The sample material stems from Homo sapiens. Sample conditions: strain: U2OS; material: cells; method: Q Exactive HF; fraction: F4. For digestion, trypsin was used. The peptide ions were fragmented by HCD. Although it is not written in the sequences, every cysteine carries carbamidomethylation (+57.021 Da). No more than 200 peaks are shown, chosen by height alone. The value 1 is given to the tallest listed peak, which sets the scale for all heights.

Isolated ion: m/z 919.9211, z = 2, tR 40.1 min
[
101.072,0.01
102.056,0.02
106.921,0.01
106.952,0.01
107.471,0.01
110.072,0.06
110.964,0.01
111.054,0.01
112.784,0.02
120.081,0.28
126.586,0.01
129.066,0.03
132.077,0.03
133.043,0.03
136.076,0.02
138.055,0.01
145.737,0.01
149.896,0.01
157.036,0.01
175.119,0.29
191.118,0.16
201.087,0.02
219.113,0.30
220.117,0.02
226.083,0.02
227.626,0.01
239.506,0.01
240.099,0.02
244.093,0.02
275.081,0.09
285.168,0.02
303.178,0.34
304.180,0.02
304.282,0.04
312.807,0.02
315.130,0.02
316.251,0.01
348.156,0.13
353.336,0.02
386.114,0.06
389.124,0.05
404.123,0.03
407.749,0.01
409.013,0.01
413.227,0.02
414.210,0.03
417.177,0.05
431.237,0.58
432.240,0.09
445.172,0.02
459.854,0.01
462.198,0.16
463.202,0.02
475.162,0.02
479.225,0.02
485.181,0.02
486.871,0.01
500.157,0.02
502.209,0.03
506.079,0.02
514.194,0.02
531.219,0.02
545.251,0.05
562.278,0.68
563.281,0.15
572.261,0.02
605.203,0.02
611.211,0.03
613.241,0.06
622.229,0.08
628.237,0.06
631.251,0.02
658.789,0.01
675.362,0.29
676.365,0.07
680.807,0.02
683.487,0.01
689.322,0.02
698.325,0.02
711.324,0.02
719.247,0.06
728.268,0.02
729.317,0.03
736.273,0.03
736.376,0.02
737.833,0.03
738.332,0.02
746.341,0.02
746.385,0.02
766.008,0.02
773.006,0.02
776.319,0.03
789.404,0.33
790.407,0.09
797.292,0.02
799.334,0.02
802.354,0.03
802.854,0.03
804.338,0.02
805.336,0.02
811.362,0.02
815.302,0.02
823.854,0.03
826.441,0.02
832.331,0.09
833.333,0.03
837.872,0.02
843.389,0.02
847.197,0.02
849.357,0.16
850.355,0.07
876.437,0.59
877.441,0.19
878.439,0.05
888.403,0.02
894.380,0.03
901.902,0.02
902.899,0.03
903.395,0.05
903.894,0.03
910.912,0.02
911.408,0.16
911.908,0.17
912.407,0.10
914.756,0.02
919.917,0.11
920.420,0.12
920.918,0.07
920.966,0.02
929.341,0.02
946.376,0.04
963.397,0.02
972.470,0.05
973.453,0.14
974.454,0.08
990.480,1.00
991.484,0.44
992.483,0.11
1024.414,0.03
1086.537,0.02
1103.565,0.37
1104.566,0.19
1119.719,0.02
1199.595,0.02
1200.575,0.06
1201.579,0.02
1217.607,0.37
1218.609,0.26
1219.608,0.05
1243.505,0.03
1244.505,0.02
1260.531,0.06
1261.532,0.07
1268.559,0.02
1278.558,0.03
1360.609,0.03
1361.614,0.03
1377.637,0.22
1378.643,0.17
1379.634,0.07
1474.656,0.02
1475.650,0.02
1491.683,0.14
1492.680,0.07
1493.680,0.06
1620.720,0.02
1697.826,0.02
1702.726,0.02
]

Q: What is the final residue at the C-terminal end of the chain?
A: Arginine, symbol R.

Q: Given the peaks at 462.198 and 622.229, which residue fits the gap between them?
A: A residue mass of 160.031, that of cysteine (C) with carbamidomethylation, matches the observed gap of 160.031.

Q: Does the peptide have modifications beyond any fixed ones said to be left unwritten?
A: No, nothing to report.

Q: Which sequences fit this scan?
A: FAENCNLNSNLMQQR
Probability correct: 99%

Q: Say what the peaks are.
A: 101.07 = immonium Q, 102.06 = immonium E, 120.08 = immonium F, 133.04 = immonium C(cam), 175.12 = y1, 191.12 = a2, 201.09 = internal AE, 219.11 = b2, 220.12 = b2 13C, 226.08 = internal EN-18, 244.09 = internal EN, 275.08 = internal NC, 285.17 = y2-18, 303.18 = y2, 304.18 = y2 13C, 315.13 = internal AEN, 348.16 = b3, 386.11 = internal ENC-18, 389.12 = internal NCN, 404.12 = internal ENC, 413.23 = y3-18, 414.21 = y3-17, 431.24 = y3, 432.24 = y3 13C, 445.17 = b4-17, 462.20 = b4, 463.20 = b4 13C, 475.16 = internal AENC, 502.21 = internal NCNL, 545.25 = y4-17, 562.28 = y4, 563.28 = y4 13C, 605.20 = b5-17, 622.23 = b5, 675.36 = y5, 676.37 = y5 13C, 680.81 = y11-17^2, 689.32 = y11^2, 719.25 = b6-17, 736.27 = b6, 737.83 = y12-17^2, 738.33 = y12-17^2 13C, 746.34 = y12^2, 789.40 = y6, 790.41 = y6 13C, 802.35 = y13-17^2, 802.85 = y13-17^2 13C, 832.33 = b7-17, 833.33 = b7-17 13C, 837.87 = y14-17^2, 849.36 = b7, 850.36 = b7 13C, 876.44 = y7, 877.44 = y7 13C, 878.44 = y7 13C2, 910.91 = p-18^2, 911.41 = p-17^2, 911.91 = p-17^2 13C, 912.41 = p-17^2 13C2, 919.92 = p^2, 920.42 = p^2 13C, 920.92 = p^2 13C2, 946.38 = b8-17, 963.40 = b8, 972.47 = y8-18, 973.45 = y8-17, 974.45 = y8-17 13C, 990.48 = y8, 991.48 = y8 13C, 992.48 = y8 13C2, 1086.54 = y9-17, 1103.57 = y9, 1104.57 = y9 13C, 1199.60 = y10-18, 1200.58 = y10-17, 1201.58 = y10-17 13C, 1217.61 = y10, 1218.61 = y10 13C, 1219.61 = y10 13C2, 1260.53 = b11-17, 1261.53 = b11-17 13C, 1360.61 = y11-17, 1361.61 = y11-17 13C, 1377.64 = y11, 1378.64 = y11 13C, 1474.66 = y12-17, 1475.65 = y12-17 13C, 1491.68 = y12, 1492.68 = y12 13C, 1493.68 = y12 13C2, 1620.72 = y13

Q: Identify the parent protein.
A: Zinc finger protein 713 (ZNF713, Q8N859), residues 185 to 199.

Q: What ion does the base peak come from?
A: What appears at m/z 990.480 is y8, namely the last 8 residues (NSNLMQQR), charge 1+.